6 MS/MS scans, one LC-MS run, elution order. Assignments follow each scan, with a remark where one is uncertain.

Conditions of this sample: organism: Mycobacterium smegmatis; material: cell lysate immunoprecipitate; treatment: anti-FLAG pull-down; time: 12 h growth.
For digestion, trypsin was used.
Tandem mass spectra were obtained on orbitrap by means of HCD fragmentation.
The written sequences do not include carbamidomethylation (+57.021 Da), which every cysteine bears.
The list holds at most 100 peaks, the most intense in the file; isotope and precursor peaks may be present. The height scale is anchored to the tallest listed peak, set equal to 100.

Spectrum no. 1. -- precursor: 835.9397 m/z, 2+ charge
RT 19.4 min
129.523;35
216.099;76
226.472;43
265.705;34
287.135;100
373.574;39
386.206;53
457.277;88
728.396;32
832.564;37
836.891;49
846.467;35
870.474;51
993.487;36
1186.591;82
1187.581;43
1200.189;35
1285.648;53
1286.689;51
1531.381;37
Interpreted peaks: 216.099 = b2; 287.135 = b3; 386.206 = b4; 457.277 = y4; 728.396 = y15^2+; 870.474 = y9; 1186.591 = y12
Call: TNAVVTQSPSAGTPVNK - probable

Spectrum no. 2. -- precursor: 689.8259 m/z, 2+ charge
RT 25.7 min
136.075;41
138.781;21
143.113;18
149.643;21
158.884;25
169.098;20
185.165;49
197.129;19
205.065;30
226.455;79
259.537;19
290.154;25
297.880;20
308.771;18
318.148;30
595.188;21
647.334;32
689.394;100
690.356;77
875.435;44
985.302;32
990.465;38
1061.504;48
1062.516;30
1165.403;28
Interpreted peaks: 136.075 = Y immonium; 205.065 = b2; 290.154 = a3; 318.148 = b3; 647.334 = y5; 875.435 = y7; 990.465 = y8; 1061.504 = y9; 1062.516 = y9 isotope
Call: M[Oxidation]GLADEVATYHR - probable

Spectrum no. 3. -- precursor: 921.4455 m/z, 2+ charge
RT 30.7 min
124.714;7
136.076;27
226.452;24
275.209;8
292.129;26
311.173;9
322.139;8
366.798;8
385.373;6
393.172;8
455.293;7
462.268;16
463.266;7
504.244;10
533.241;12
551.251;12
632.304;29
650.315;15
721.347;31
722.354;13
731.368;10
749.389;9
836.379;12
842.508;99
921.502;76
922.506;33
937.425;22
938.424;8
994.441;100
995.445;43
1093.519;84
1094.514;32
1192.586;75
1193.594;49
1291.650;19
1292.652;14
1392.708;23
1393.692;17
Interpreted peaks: 136.076 = Y immonium; 292.129 = internal YQ; 322.139 = b3; 462.268 = y4; 533.241 = b5-18; 551.251 = b5; 632.304 = b6-18; 650.315 = b6; 721.347 = y7; 722.354 = y7 isotope; 731.368 = b7-18; 749.389 = b7; 836.379 = y8; 937.425 = y9; 938.424 = y9 isotope; 994.441 = y10; 995.445 = y10 isotope; 1093.519 = y11; 1094.514 = y11 isotope; 1192.586 = y12; 1193.594 = y12 isotope; 1291.650 = y13; 1292.652 = y13 isotope; 1392.708 = y14
Call: SAYQTVVVGTDGSDSSLR - confident

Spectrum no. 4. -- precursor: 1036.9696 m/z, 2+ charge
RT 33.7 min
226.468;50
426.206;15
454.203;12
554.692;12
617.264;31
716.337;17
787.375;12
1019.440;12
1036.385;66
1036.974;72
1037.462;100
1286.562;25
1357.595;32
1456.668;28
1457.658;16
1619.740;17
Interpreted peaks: 426.206 = a5; 454.203 = b5; 617.264 = b6; 716.337 = b7; 787.375 = b8; 1286.562 = y11; 1357.595 = y12; 1456.668 = y13; 1619.740 = y14
Call: SGTAHYVASGEQDAFDYVR - possible

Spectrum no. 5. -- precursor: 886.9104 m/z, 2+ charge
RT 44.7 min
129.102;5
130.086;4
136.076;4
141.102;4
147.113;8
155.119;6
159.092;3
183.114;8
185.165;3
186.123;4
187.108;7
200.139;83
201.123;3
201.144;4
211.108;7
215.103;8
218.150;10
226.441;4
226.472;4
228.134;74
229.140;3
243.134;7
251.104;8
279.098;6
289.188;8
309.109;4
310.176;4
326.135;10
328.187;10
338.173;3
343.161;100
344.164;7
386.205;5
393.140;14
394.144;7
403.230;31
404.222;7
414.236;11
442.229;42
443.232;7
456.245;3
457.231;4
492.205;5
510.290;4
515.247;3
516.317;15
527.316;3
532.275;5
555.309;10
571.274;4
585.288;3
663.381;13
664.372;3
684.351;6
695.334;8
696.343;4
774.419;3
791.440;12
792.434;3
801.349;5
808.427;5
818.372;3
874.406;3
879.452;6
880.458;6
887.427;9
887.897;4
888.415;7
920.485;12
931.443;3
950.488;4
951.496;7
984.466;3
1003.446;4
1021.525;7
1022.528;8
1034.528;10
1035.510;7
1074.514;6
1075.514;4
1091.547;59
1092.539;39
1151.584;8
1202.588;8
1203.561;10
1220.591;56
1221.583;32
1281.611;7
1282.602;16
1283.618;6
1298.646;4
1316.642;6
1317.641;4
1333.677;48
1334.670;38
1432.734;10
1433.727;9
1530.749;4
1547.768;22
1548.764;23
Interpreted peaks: 129.102 = y1-18; 130.086 = y1-17; 136.076 = Y immonium; 147.113 = y1; 251.104 = a2; 279.098 = b2; 386.205 = y3-18; 393.140 = b3; 394.144 = b3 isotope; 404.222 = y3; 492.205 = b4; 515.247 = y4-17; 532.275 = y4; 695.334 = y5; 696.343 = y5 isotope; 808.427 = y6; 879.452 = y7; 880.458 = y7 isotope; 950.488 = y8; 1021.525 = y9; 1022.528 = y9 isotope; 1281.611 = y11
Call: DYNVMEAAALYQQEK - probable

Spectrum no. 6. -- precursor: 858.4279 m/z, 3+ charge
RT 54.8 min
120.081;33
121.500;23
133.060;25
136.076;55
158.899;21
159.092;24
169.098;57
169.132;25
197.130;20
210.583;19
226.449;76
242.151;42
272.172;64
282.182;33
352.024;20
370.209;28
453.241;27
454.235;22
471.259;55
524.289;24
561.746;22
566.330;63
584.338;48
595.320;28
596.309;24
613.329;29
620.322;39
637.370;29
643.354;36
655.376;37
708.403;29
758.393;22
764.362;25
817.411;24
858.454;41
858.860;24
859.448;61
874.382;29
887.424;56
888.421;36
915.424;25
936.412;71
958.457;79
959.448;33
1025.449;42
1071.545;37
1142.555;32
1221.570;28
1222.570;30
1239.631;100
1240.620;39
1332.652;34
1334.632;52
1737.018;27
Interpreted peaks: 120.081 = F immonium; 159.092 = W immonium; 272.172 = y2; 282.182 = internal LPA; 620.322 = y12^2+; 643.354 = y6; 758.393 = y7; 887.424 = y8; 888.421 = y8 isotope; 958.457 = y9; 1025.449 = b9; 1071.545 = y10; 1221.570 = b11; 1222.570 = b11 isotope; 1239.631 = y12; 1334.632 = b12
Call: MVGTSTWFDPVLPALAEDNASVPR - probable